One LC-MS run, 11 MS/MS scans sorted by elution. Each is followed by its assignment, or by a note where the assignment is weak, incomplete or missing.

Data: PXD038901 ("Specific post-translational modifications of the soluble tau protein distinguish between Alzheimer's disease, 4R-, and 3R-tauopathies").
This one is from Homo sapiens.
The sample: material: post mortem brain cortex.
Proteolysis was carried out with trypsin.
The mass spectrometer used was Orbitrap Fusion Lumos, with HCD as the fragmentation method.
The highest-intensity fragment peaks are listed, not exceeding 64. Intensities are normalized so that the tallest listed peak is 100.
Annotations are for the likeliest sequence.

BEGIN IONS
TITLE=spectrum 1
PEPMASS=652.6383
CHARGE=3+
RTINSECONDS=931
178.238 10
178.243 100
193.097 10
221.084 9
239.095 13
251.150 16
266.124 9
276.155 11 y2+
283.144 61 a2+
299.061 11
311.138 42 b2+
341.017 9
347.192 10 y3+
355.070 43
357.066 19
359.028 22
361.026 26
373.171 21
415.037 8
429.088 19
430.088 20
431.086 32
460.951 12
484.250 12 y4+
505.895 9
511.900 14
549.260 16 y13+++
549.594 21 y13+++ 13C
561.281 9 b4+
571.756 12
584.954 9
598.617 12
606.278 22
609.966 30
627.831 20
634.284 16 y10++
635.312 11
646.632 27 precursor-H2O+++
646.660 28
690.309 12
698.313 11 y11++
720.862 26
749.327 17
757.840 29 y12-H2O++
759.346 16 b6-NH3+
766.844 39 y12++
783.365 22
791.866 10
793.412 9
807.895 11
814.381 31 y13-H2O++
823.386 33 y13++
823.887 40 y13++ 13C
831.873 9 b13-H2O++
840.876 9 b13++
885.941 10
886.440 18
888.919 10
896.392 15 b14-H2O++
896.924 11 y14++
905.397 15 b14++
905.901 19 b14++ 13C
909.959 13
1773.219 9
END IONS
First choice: YFLHQSH[+15.9949]EEREHAEK
Confidence: tentative
Alternative assignments: YFLHQSHEEREH[+15.9949]AEK [speculative]

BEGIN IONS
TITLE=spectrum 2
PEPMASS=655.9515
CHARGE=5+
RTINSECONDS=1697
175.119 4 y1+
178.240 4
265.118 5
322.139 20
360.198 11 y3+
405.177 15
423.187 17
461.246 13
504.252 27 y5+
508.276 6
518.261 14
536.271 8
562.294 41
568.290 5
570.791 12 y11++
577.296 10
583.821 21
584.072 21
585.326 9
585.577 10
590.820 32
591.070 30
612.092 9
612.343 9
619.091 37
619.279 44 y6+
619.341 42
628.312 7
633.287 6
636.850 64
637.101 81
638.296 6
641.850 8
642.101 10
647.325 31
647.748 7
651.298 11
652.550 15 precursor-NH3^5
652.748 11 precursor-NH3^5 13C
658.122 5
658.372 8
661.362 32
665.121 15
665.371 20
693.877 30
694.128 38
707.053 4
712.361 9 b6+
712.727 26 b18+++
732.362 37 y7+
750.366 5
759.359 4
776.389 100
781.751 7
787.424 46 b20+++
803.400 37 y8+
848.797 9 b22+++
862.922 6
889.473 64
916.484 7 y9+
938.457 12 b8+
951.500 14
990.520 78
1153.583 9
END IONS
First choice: SLPREEPELRPRPPRPLDSHLAIN[+0.9840]GSANR
Confidence: good

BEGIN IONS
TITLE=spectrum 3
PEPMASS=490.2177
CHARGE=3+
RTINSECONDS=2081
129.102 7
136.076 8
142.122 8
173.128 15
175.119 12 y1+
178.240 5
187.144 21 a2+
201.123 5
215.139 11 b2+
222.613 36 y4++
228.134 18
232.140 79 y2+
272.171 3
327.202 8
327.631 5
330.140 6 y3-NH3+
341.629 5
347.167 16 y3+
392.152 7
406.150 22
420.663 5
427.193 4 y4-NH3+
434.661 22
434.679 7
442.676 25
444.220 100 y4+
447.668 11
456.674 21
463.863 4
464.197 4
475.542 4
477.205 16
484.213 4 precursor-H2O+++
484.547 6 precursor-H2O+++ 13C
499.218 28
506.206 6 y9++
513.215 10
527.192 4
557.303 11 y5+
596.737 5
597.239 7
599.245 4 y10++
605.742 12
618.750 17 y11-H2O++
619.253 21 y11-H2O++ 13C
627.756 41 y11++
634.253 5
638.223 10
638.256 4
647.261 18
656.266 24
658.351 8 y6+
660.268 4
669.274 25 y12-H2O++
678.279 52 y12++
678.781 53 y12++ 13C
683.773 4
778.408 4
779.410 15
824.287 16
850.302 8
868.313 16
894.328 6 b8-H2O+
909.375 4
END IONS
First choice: ITGWGEETLPDGR, carrying a calcium ion in place of two protons (+37.947 Da) at an undetermined site
Confidence: good

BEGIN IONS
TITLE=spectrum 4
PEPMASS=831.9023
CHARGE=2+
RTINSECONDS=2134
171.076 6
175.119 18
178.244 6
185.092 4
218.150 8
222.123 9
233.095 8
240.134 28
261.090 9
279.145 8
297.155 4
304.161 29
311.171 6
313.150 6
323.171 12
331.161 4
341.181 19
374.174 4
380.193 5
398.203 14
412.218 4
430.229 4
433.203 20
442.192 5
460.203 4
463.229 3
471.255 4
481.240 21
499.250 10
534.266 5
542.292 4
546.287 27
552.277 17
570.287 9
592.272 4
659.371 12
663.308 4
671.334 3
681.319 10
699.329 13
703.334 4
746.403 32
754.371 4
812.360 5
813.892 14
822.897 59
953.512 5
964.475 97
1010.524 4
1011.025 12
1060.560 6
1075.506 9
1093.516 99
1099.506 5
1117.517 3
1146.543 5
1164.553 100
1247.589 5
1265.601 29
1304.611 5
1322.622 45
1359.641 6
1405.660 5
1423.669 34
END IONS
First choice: unassigned

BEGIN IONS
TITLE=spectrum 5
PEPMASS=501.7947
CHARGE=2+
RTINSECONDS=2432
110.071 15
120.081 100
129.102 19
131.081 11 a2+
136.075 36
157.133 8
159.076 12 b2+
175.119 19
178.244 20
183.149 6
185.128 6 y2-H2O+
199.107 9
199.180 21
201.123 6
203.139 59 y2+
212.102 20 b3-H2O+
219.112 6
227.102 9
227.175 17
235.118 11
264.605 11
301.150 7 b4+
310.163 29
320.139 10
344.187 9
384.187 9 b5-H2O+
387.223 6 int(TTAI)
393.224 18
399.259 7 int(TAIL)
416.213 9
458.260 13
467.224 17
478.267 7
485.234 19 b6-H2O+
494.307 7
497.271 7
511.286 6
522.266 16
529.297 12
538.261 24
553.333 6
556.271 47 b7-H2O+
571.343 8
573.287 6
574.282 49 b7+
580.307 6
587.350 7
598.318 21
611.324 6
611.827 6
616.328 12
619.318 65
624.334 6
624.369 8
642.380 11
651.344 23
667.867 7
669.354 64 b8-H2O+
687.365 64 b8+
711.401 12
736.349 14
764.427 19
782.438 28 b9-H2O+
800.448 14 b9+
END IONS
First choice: ASAATTAILIA
Confidence: firm

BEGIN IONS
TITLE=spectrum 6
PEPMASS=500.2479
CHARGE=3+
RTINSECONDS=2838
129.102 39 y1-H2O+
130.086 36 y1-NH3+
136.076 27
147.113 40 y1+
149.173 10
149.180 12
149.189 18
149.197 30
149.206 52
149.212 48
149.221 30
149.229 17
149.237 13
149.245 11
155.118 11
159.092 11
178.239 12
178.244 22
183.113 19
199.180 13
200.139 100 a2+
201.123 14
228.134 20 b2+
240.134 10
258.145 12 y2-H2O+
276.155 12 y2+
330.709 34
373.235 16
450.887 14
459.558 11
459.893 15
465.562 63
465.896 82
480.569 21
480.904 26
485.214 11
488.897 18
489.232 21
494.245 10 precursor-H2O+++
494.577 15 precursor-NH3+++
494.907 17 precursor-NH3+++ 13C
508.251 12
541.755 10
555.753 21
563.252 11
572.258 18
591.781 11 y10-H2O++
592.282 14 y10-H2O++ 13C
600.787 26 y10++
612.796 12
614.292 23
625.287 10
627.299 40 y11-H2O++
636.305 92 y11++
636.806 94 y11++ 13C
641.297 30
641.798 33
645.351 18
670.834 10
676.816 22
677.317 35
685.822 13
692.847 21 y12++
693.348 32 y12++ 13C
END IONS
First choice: NLATTVTEEILEK + a calcium ion in place of two protons (+37.947 Da) (site open)
Confidence: tentative

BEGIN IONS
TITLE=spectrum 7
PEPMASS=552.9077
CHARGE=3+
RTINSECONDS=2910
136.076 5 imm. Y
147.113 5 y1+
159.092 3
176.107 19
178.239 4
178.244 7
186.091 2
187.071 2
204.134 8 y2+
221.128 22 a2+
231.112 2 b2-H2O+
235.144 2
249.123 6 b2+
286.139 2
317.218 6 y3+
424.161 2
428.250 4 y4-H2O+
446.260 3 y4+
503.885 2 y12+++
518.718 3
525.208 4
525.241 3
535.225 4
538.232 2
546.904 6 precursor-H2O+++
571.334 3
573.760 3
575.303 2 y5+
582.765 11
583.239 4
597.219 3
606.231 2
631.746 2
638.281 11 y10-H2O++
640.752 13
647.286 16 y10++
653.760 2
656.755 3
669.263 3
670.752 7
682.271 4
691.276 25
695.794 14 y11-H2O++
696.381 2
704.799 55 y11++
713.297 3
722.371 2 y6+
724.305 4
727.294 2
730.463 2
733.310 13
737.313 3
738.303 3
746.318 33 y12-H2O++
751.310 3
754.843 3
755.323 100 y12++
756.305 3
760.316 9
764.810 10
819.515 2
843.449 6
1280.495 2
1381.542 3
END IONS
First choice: FTDEYQLFEELGK with a calcium ion in place of two protons (+37.947 Da); the site is not settled
Confidence: good

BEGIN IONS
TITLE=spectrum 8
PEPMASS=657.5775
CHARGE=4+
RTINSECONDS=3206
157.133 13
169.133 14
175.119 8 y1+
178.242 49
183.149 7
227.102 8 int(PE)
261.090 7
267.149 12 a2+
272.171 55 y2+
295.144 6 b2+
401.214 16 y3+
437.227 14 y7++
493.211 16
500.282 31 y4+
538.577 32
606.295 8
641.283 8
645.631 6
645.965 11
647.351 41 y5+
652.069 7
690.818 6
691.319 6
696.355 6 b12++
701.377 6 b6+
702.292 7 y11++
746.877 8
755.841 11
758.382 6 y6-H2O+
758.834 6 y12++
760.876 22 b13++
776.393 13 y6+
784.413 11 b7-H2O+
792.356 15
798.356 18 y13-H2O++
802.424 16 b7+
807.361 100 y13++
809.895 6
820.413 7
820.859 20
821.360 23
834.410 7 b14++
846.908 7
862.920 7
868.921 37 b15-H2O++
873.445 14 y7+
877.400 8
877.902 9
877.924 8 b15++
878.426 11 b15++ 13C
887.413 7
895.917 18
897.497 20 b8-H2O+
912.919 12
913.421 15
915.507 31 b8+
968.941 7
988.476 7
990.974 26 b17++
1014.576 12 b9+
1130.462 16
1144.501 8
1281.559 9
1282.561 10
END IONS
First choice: FFLHGVTLVPIEEFSPEFVEPR, carrying a calcium ion in place of two protons (+37.947 Da) at an undetermined site
Confidence: good

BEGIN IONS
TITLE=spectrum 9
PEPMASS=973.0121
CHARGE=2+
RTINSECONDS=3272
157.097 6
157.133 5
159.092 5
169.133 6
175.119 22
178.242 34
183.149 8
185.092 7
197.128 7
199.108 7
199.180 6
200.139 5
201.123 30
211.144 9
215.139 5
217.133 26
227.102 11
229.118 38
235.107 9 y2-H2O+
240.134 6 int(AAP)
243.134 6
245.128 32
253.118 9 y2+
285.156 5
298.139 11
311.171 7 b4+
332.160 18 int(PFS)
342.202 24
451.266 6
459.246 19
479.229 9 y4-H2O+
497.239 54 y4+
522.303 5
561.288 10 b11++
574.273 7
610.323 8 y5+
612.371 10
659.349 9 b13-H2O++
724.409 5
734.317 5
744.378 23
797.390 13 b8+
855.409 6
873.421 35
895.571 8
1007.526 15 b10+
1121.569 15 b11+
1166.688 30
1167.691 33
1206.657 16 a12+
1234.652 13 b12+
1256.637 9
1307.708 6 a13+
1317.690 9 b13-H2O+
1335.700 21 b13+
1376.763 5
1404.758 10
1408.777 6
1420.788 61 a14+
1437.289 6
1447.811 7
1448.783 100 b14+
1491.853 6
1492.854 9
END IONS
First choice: AAAPDRTNPLNITLPFSF
Confidence: good

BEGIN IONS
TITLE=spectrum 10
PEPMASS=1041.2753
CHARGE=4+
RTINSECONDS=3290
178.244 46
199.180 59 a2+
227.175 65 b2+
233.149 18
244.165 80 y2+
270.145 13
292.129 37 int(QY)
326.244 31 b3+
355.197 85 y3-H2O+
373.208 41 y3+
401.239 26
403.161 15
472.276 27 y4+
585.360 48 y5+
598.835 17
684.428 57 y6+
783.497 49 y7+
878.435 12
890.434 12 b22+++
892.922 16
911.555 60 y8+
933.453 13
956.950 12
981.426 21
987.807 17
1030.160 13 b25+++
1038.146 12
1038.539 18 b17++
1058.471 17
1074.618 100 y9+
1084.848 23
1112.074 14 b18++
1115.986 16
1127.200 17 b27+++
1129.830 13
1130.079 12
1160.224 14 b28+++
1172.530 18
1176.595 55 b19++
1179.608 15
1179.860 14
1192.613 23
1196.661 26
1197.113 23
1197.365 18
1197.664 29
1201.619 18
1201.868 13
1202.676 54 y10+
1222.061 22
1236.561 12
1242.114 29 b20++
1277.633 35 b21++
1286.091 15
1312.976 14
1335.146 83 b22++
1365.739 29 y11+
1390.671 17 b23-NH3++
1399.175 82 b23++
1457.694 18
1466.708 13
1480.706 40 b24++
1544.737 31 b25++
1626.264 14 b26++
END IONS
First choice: ILVLDDTNHER[+0.9840]ERLEQLFEMADQYQYQVVLVEPK
Confidence: tentative
Alternative assignments: ILVLDDTN[+0.9840]HERERLEQLFEMADQYQYQVVLVEPK [speculative]; ILVLDDTNHERER[+0.9840]LEQLFEMADQYQYQVVLVEPK [speculative]; ILVLDDTNHERERLEQ[+0.9840]LFEMADQYQYQVVLVEPK [speculative]

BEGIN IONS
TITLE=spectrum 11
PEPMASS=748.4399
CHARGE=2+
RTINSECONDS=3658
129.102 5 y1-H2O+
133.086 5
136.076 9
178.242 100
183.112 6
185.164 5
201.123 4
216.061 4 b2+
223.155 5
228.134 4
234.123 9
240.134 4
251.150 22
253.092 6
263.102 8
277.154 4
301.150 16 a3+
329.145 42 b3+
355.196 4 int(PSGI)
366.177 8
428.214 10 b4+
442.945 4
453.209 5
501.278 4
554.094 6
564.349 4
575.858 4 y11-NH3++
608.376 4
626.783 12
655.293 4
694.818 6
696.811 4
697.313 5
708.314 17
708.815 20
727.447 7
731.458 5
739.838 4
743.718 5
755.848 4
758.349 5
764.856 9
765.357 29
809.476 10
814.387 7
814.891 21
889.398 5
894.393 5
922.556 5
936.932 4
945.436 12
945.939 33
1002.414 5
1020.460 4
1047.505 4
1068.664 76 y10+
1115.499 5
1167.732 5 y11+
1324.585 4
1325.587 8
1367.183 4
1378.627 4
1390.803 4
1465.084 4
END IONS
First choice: [+43.0058]-GDLVPSGIVLELLK
Confidence: speculative